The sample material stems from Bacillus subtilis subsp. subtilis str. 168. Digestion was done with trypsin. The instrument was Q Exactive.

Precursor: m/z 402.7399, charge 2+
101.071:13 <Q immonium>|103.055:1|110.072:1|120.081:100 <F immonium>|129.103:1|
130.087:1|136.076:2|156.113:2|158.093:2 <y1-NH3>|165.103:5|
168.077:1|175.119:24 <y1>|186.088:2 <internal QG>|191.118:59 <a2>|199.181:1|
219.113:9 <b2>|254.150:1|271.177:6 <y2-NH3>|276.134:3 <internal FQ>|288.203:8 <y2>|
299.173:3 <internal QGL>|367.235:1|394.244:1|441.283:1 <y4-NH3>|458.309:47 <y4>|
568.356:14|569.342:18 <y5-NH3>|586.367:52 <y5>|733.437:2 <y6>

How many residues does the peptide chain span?
A total of 7 residues.

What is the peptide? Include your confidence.
AFQGLIR
Confidence: 0.95

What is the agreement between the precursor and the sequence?
The theoretical m/z is 402.7400, which gives an error of -0.2 ppm.